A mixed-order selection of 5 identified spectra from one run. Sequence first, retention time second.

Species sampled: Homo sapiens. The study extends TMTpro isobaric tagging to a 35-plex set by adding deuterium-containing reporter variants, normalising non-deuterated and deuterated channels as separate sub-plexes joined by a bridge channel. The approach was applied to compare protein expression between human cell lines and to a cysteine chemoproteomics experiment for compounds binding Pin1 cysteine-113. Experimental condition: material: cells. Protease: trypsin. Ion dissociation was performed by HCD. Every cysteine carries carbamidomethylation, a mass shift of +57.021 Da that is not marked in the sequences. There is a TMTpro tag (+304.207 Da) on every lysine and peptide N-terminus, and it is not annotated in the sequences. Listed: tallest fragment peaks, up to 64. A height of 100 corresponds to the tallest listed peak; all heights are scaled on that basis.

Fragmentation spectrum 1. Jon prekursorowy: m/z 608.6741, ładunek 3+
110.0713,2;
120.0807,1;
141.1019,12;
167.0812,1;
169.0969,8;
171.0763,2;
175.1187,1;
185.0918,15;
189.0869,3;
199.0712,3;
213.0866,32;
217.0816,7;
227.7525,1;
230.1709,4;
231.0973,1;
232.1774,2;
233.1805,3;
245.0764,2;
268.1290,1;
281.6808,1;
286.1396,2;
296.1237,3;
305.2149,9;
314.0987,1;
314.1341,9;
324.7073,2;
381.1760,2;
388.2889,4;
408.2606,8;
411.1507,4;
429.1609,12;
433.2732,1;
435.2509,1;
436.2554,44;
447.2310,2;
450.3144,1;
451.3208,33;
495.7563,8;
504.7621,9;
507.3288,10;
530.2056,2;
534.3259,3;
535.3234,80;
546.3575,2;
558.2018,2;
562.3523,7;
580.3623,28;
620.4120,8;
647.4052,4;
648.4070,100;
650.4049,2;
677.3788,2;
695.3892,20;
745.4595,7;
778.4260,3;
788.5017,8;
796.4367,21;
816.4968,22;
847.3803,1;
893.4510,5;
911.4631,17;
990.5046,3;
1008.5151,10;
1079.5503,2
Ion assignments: 451.3208 (y1 +K) | 580.3623 (y2 +E) | 695.3892 (y3 +D) | 796.4367 (y4 +T) | 911.4631 (y5 +D) | 1008.5151 (y6 +P) | 504.7621 (y6(2+)) | 1079.5503 (y7 +A) | 436.2554 (b1 +M) | 535.3234 (b2 +V) | 648.4070 (b3 +L) | 745.4595 (b4 +P) | 816.4968 (b5 +A) | 562.3523 (y2-H2O) | 281.6808 (y2-H2O(2+)) | 677.3788 (y3-H2O) | 778.4260 (y4-H2O) | 893.4510 (y5-H2O) | 447.2310 (y5-H2O(2+)) | 990.5046 (y6-H2O) | 495.7563 (y6-H2O(2+)) | 408.2606 (a1) | 507.3288 (a2) | 620.4120 (a3) | 788.5017 (a5) | 141.1019 (int PA-CO) | 169.0969 (int PA) | 185.0918 (int PD-CO) | 189.0869 (int DT-CO) | 199.0712 (int DT-H2O) | 213.0866 (int PD) | 217.0816 (int DT) | 245.0764 (int DE) | 296.1237 (int PDT-H2O) | 314.1341 (int PDT) | 381.1760 (int PAPD) | 429.1609 (int PDTD) | 558.2018 (int PDTDE) | 305.2149 (cleaved tag)
Rank 1: MVLPAPDTDEK [secure, 99%]
Recorded at 53.3 min

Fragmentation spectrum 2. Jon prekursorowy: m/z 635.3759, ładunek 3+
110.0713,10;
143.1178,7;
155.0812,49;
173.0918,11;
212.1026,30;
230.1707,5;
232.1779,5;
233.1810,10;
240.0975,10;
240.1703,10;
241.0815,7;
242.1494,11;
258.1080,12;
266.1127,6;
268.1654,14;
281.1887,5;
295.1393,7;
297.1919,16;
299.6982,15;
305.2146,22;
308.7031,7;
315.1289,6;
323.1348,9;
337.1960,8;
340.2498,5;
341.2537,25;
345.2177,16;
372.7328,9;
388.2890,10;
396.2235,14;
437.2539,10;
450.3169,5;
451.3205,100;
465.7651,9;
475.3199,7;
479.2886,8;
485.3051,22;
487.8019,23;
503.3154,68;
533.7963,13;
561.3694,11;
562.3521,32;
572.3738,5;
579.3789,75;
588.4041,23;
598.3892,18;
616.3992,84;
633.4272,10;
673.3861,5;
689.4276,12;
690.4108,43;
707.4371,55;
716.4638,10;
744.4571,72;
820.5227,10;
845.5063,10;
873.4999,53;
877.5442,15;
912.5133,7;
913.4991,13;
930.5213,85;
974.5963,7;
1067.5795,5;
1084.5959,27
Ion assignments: 451.3205 (y1 +K) | 579.3789 (y2 +Q) | 707.4371 (y3 +Q) | 820.5227 (y4 +L) | 877.5442 (y5 +G) | 974.5963 (y6 +P) | 487.8019 (y6(2+)) | 503.3154 (b2 +PT) | 616.3992 (b3 +L) | 744.4571 (b4 +Q) | 873.4999 (b5 +E) | 930.5213 (b6 +G) | 1084.5959 (b8 +PG) | 561.3694 (y2-H2O) | 562.3521 (y2-NH3) | 689.4276 (y3-H2O) | 690.4108 (y3-NH3) | 479.2886 (y6-NH3(2+)) | 485.3051 (b2-H2O) | 598.3892 (b3-H2O) | 912.5133 (b6-H2O) | 913.4991 (b6-NH3) | 1067.5795 (b8-NH3) | 475.3199 (a2) | 588.4041 (a3) | 716.4638 (a4) | 845.5063 (a5) | 155.0812 (int GP) | 212.1026 (int GPG) | 240.0975 (int QE-H2O) | 242.1494 (int LQ) | 258.1080 (int QE) | 268.1654 (int PGL) | 315.1289 (int QEG) | 396.2235 (int PGLQ) | 305.2146 (cleaved tag)
Rank 1: PTLQEGPGLQQK [probable, 90%]
Recorded at 39.4 min

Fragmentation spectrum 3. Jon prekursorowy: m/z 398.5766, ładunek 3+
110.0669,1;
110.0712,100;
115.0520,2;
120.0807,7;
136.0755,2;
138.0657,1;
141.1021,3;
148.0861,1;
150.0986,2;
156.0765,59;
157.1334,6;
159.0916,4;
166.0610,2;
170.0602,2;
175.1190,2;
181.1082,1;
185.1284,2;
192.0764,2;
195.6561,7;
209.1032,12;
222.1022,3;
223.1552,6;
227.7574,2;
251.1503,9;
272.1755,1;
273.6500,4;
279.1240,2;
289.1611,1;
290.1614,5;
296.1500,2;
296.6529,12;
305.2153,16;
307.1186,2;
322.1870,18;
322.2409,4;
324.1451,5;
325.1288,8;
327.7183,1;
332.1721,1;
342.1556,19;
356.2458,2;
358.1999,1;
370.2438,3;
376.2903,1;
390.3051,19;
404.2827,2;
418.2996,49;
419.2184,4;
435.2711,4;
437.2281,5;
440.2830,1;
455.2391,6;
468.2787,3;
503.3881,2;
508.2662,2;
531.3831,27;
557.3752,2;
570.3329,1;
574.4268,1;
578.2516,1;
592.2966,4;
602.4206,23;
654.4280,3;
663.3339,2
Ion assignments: 156.0765 (y1 +H) | 342.1556 (y2 +W) | 455.2391 (y3 +L) | 592.2966 (y4 +H) | 296.6529 (y4(2+)) | 663.3339 (y5 +A) | 332.1721 (y5(2+)) | 418.2996 (b1 +I) | 531.3831 (b2 +L) | 602.4206 (b3 +A) | 370.2438 (b4(2+) +H) | 138.0657 (y1-H2O) | 324.1451 (y2-H2O) | 437.2281 (y3-H2O) | 390.3051 (a1) | 503.3881 (a2) | 574.4268 (a3) | 157.1334 (int LA-CO) | 181.1082 (int AH-CO) | 185.1284 (int LA) | 209.1032 (int AH) | 223.1552 (int HL-CO) | 251.1503 (int HL) | 322.1870 (int LAH) | 435.2711 (int LAHL) | 508.2662 (int AHLW) | 110.0712 (immonium H) | 159.0916 (immonium W) | 305.2153 (cleaved tag)
Rank 1: ILAHLWH [secure, 99%]
Recorded at 62.2 min

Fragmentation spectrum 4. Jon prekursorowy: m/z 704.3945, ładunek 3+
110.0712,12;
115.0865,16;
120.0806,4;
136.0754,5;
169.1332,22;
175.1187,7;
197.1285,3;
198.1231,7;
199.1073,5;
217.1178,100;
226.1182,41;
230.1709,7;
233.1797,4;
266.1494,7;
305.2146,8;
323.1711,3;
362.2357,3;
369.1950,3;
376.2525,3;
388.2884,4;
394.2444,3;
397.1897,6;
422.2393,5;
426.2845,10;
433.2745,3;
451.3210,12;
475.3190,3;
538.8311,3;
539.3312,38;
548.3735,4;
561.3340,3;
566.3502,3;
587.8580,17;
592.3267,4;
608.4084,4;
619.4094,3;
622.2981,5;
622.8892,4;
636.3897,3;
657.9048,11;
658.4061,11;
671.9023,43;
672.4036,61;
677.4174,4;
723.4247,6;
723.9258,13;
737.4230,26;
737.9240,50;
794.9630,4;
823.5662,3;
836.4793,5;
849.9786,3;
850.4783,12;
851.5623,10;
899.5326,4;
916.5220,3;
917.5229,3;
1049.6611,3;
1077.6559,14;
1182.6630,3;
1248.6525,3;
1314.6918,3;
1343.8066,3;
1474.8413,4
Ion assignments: 217.1178 (y2 +PT) | 362.2357 (b1 +G) | 851.5623 (b3 +GK) | 426.2845 (b3(2+)) | 1077.6559 (b5 +PE) | 539.3312 (b5(2+)) | 587.8580 (b6(2+) +P) | 636.3897 (b7(2+) +P) | 671.9023 (b8(2+) +A) | 737.4230 (b9(2+) +M) | 849.9786 (b11(2+) +PQ) | 199.1073 (y2-H2O) | 823.5662 (a3) | 1049.6611 (a5) | 266.1494 (int PPA) | 323.1711 (int PQP) | 397.1897 (int PPAM) | 422.2393 (int PQPV) | 622.2981 (int PPAMPQ) | 305.2146 (cleaved tag) | 672.4036 (b8(2+) isotope)
Rank 1: GGKPEPPAMPQPVPT [probable, 90%]
Recorded at 49.1 min

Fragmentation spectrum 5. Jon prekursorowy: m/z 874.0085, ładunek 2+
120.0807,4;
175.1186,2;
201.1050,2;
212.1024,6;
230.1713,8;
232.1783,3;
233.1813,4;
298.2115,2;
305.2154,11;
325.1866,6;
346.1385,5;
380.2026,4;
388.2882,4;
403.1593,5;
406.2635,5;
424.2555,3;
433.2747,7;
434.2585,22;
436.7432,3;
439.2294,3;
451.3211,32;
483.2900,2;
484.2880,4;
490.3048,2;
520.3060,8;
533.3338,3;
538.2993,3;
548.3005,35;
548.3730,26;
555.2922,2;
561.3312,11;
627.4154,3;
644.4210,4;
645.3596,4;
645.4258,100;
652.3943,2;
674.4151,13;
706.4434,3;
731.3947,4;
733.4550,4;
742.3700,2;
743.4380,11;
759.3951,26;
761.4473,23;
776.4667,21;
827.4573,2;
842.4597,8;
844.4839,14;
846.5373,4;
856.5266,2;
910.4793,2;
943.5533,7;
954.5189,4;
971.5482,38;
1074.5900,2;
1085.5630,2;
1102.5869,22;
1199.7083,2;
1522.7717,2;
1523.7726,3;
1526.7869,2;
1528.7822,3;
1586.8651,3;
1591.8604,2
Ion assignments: 451.3211 (y1 +K) | 548.3730 (y2 +P) | 645.4258 (y3 +P) | 776.4667 (y4 +M) | 1199.7083 (y8) | 434.2585 (b1 +E) | 548.3005 (b2 +N) | 645.3596 (b3 +P) | 759.3951 (b4 +N) | 971.5482 (b6 +LV) | 1102.5869 (b7 +M) | 627.4154 (y3-H2O) | 742.3700 (b4-NH3) | 954.5189 (b6-NH3) | 1085.5630 (b7-NH3) | 406.2635 (a1) | 520.3060 (a2) | 943.5533 (a6) | 1074.5900 (a7) | 212.1024 (int NP) | 325.1866 (int PNL) | 424.2555 (int PNLV) | 439.2294 (int NPNL) | 555.2922 (int PNLVM) | 305.2154 (cleaved tag)
Rank 1: ENPNLVMPPK [secure, 99%]
Recorded at 46.4 min